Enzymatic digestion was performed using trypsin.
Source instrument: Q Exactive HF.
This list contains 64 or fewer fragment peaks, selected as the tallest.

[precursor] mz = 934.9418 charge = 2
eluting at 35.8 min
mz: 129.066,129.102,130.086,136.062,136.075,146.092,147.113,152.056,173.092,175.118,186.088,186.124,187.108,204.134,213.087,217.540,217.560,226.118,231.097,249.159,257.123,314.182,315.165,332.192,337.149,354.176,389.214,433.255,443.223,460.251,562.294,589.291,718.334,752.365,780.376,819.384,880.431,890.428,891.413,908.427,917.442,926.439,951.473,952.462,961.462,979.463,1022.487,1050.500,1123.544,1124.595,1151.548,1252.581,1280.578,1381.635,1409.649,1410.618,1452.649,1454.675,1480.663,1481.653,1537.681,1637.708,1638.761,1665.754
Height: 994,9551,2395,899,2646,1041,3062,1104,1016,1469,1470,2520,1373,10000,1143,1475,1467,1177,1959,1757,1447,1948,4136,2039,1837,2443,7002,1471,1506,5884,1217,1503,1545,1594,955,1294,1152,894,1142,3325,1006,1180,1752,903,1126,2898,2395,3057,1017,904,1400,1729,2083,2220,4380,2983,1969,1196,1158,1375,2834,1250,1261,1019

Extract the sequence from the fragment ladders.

Converting the precursor at m/z 934.9418 (2+) to neutral mass gives 1867.869 Da.

Start at 19.018 (water plus a proton) and follow the y series from the C-terminus:
y1 147.113: +128.095 = K
y2 204.134: +57.021 = G
y3 332.192: +128.058 = Q
y4 389.214: +57.022 = G
y5 460.251: +71.037 = A
y6 589.291: +129.040 = E
y7 718.334: +129.043 = E
y8 819.384: +101.050 = T
y9 890.428: +71.044 = A
y10 961.462: +71.034 = A
How far from the last y ion to MH+? 907.41 = a stretch that the mass alone does not identify

b ions read from the N-terminal end; the starting point is a proton (1.007):
b? 433.255: +432.248 = a stretch that the mass alone does not identify
b? 562.294: +129.039 = E
b? 780.376: +218.082 = a gap consistent with A + M(+15.99), or M + S
b? 908.427: +128.051 = Q
b? 979.463: +71.036 = A
b? 1050.500: +71.037 = A
b? 1151.548: +101.048 = T
b? 1280.578: +129.030 = E
b? 1480.663: +200.085 = a gap consistent with A + E
b? 1537.681: +57.018 = G
b? 1665.754: +128.073 = Q
Mass difference, last b ion to MH+ minus H2O: 185.11 = a gap consistent with G + K

Partial sequence: [432.248]E[218.082]QAATEEAGQGK.

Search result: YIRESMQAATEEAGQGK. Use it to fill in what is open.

432.248: YIR, 432.249 by calculation
218.082: SM, 218.073 by calculation
Whole peptide: calculated 1867.873 Da, measured 1867.869.

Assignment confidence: firm, 99%
Explained peaks: 129.066 (internal AG) | 129.102 (y1-H2O) | 130.086 (y1-NH3) | 136.075 (imm Y) | 147.113 (y1) | 173.092 (internal AT) | 186.088 (internal GQ) | 186.124 (y2-H2O) | 187.108 (y2-NH3) | 204.134 (y2) | 213.087 (internal TE-H2O) | 231.097 (internal TE) | 249.159 (a2) | 257.123 (internal AGQ) | 314.182 (y3-H2O) | 315.165 (y3-NH3) | 332.192 (y3) | 389.214 (y4) | 433.255 (b3) | 443.223 (y5-NH3) | 460.251 (y5) | 562.294 (b4) | 589.291 (y6) | 718.334 (y7) | 780.376 (b6) | 819.384 (y8) | 880.431 (a7) | 890.428 (y9) | 891.413 (b7-NH3) | 908.427 (b7) | 926.439 (parent-NH3^2+) | 951.473 (a8) | 961.462 (y10) | 979.463 (b8) | 1050.500 (b9) | 1151.548 (b10) | 1280.578 (b11) | 1381.635 (a12) | 1409.649 (b12) | 1480.663 (b13) | 1537.681 (b14) | 1665.754 (b15)